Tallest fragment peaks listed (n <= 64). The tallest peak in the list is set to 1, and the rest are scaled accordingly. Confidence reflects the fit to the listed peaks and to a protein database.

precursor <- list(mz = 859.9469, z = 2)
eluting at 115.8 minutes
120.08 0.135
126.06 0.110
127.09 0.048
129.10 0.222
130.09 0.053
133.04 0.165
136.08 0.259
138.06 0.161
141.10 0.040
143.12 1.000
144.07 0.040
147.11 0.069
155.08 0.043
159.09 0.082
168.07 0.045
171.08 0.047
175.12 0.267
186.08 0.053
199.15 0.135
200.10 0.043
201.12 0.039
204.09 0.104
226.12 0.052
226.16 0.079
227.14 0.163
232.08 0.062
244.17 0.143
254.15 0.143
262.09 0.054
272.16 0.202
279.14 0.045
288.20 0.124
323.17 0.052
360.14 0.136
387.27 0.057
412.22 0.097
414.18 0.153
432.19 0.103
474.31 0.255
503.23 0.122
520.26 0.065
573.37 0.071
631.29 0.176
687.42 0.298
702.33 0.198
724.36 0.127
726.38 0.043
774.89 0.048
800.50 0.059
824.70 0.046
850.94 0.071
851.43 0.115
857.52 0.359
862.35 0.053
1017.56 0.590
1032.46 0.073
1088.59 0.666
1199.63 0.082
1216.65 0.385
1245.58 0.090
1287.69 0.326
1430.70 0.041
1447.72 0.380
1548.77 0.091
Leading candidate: [+57.0215]-LTC[+57.0215]AQAC[+57.0215]GINVSVLR - favoured, 80%
Peak labels: 143.12 = a1 | 1088.59 = y10 | 1017.56 = y9 | 1216.65 = y11 | 1447.72 = y13 | 857.52 = y8 | 1287.69 = y12 | 687.42 = y6 | 175.12 = y1 | 474.31 = y4 | 272.16 = b2 | 702.33 = b6 | 631.29 = b5 | 133.04 = Imm-C(cam) | 414.18 = b3-H2O | 254.15 = b2-H2O | 244.17 = a2 | 360.14 = internal-C[+57.0215]AQ | 724.36 = y13(2+) | 288.20 = y2 | 503.23 = b4 | 851.43 = parent-NH3(2+) | 432.19 = b3 | 1548.77 = y14 | 1245.58 = b11 | 1199.63 = y11-NH3 | 1032.46 = b9 | 850.94 = parent-H2O(2+) | 573.37 = y5 | 232.08 = internal-C[+57.0215]A | 800.50 = y7 | 387.27 = y3 | 262.09 = internal-TC[+57.0215] | 862.35 = b7 | 774.89 = y14(2+) | 200.10 = internal-AQ | 1430.70 = y13-NH3

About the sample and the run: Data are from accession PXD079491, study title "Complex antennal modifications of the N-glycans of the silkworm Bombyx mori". The sample comes from Bombyx mori. Silkworm proteins, HILIC-enriched and trypsin-digested in solution (or gel bands in-gel digested), run on an Ultimate 3000 nano-HPLC with PepMap precolumn and a Q Exactive HF by LC-MS/MS. Sample conditions: extract: HILIC glycopeptide enrichment, trypsin in-solution digest. Protease used: trypsin. Run on Q Exactive HF, fragmented with HCD.